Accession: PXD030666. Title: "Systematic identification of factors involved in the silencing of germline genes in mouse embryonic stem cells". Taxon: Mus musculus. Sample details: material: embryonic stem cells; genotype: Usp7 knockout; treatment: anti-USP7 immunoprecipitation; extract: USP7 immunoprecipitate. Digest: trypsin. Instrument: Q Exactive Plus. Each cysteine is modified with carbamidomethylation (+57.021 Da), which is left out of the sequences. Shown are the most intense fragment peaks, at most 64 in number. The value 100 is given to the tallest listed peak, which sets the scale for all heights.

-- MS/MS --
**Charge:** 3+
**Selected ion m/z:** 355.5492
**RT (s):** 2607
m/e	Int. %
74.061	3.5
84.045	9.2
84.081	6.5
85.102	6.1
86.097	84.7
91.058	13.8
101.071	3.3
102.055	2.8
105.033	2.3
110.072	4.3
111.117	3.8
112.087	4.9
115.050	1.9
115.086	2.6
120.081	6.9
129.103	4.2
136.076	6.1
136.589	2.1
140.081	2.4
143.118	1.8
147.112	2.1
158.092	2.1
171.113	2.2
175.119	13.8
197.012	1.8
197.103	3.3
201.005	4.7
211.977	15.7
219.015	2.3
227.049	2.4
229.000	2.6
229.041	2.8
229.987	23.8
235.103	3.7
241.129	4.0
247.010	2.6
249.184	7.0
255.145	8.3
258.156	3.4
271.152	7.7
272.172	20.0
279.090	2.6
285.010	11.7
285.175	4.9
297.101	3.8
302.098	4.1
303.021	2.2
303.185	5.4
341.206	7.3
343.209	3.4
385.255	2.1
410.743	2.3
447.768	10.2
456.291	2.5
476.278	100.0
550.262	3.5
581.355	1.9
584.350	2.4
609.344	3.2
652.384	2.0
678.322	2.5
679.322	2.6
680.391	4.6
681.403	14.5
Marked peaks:
m/z 175.119: y1+
m/z 272.172: y2+
m/z 136.589: y2++
m/z 343.209: y3+
m/z 456.291: y4+
m/z 584.350: y6+
m/z 681.403: y7+
m/z 341.206: y7++
m/z 447.768: y9++
m/z 476.278: y10++
m/z 171.113: b2+
m/z 609.344: b7+
m/z 158.092: y1-NH3+
m/z 255.145: y2-NH3+
m/z 410.743: y8-NH3++
m/z 143.118: a2+
m/z 581.355: a7+
m/z 115.050: internal-GG
m/z 271.152: internal-GGR
m/z 86.097: imm(L/I)
m/z 112.087: imm(R-NH3)
Putative IDs:
* LGGRPGALAPR, very high, 99%
Modifications: none
Elemental formula: C46H81N17O12
Calculated mass: 1063.6251 Da
Matched intensity: 58%
Bond coverage: 8 of 10
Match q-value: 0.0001
From protein: Centrosomal protein CCDC61 (Ccdc61, Q3UJV1)
Position in protein: 100-110
Protein's organism: Mus musculus
Measured neutral mass: 1063.626 Da